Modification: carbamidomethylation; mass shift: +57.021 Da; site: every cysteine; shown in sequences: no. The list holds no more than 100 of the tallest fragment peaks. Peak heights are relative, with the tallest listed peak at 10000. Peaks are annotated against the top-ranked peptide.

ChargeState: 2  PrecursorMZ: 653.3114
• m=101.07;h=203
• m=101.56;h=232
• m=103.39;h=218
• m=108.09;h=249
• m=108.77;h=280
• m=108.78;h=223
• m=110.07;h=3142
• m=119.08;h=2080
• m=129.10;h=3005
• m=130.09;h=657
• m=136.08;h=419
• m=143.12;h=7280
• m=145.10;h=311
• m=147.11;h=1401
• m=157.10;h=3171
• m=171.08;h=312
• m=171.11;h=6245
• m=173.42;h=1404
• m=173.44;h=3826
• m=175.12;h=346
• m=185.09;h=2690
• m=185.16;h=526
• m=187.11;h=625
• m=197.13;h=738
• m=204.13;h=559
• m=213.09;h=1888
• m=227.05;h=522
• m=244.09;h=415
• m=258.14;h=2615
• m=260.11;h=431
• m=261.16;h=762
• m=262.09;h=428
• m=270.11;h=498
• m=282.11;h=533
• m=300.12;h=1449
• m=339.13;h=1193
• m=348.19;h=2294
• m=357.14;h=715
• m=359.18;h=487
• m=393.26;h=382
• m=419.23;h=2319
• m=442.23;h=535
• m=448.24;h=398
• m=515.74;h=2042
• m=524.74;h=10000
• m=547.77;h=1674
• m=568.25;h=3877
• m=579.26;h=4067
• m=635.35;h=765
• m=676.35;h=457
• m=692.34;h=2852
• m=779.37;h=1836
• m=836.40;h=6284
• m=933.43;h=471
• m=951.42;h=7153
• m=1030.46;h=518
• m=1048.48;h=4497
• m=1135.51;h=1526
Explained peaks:
- y1 +K, 147.11
- y2 +G, 204.13
- y3 +G, 261.16
- y4 +S, 348.19
- y5 +A, 419.23
- y6 +C, 579.26
- y7 +L, 692.34
- y8 +S, 779.37
- y9 +G, 836.40
- y10 +D, 951.42
- y11 +P, 1048.48
- y11(2+), 524.74
- y12 +S, 1135.51
- y12(2+), 568.25
- b2 +AV, 171.11
- b3 +S, 258.14
- y1-H2O, 129.10
- y1-NH3, 130.09
- y2-NH3, 187.11
- y11-H2O, 1030.46
- y11-H2O(2+), 515.74
- a2, 143.12
- internal-SP-CO, 157.10
- internal-SP, 185.09
- internal-PD, 213.09
- internal-PDG, 270.11
- internal-SPD, 300.12
- internal-SPDG, 357.14
Top hit: AVSPDGSLCASGGK
Probability: 0.99
Theoretical neutral mass: 1304.6031 Da; Error: +4.0 ppm; Cleavages seen: 12 of 13; Measured neutral mass: 1304.608 Da; Peptide ends: one end was not made by the enzyme; Residues whose order the peaks leave open: A1-V2

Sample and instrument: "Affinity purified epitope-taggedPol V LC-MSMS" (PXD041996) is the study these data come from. The sample was sourced from Arabidopsis thaliana. RNA polymerase V was affinity purified from an Arabidopsis thaliana T87 cell line stably expressing FLAG-tagged NRPE1 and analysed by LC-MS/MS to confirm its subunit composition, supporting a cryo-EM structure of the Pol V elongation complex bound to KTF1. A single run was acquired. Sample conditions: strain: T87 cell line; material: cultured cells; genotype: stably expressing 3xFLAG-10xHis-NRPE1 and GFP; extract: anti-FLAG affinity purified Pol V complex; medium: JPL3 medium. The enzyme used for digestion was trypsin. Instrument and fragmentation method: Q Exactive, HCD.